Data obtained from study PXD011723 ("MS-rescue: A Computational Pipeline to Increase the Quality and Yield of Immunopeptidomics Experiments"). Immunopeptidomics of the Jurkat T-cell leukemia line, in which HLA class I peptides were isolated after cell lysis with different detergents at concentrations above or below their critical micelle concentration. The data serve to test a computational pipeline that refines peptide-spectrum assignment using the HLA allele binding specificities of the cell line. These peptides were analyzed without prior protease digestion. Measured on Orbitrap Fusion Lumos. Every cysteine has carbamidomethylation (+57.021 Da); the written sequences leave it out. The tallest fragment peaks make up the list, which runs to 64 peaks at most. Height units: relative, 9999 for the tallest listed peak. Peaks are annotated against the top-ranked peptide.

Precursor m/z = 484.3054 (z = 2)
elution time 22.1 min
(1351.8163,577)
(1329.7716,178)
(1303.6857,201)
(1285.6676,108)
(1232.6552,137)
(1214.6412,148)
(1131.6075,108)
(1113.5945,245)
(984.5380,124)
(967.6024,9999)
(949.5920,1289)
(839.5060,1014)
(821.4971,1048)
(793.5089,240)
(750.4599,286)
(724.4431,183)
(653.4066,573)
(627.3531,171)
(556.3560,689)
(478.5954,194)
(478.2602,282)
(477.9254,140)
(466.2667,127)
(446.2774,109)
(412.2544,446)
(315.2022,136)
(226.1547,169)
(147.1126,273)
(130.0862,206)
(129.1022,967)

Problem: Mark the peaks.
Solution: y1 (147.1126) | y3 (315.2022) | y4 (412.2544) | b5 (556.3560) | b6 (653.4066) | b7 (750.4599) | b8 (821.4971) | y1-H2O (129.1022) | y1-NH3 (130.0862) | prec (967.6024)

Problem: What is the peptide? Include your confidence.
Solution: RLSAKPPAK (0.99)

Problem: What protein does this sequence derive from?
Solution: Non-histone chromosomal protein HMG-14 (HMGN1, P05114), residues 23 to 31.